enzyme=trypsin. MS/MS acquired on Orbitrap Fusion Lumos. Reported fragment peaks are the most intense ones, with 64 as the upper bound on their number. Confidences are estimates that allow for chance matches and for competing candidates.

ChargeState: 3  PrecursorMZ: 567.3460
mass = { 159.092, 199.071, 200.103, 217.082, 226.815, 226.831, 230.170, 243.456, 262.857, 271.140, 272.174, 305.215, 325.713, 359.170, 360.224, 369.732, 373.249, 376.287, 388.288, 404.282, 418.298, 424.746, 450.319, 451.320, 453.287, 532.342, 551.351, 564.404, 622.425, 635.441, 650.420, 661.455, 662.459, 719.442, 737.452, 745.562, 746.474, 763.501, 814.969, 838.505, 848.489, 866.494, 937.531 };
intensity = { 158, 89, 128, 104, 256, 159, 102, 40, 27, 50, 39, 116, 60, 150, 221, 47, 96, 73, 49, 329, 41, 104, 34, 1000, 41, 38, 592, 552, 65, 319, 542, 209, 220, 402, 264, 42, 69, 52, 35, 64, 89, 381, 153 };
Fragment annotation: 451.320 y1; 564.404 y2; 635.441 y3; 763.501 y4; 404.282 b1; 551.351 b2; 650.420 b3; 737.452 b4; 866.494 b5; 937.531 b6; 746.474 y4-NH3; 719.442 b4-H2O; 848.489 b5-H2O; 376.287 a1; 622.425 a3; 838.505 a5; 199.071 internal-SE-H2O; 200.103 internal-AQ; 217.082 internal-SE; 271.140 internal-AQA; 305.215 intact tag
Suggested sequence: (tmtpro)-VFVSEAQAIK(tmtpro) (confidence 0.99)
Mods: a TMTpro tag on the N-terminus and a TMTpro tag on K10; Chemical formula: C66[13C]14H132N14[15N]4O21; Theoretical neutral mass: 1699.0166 Da; Precursor mass error: -0.2 ppm; Bond coverage: 9 of 9; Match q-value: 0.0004; Neutral mass: 1699.016 Da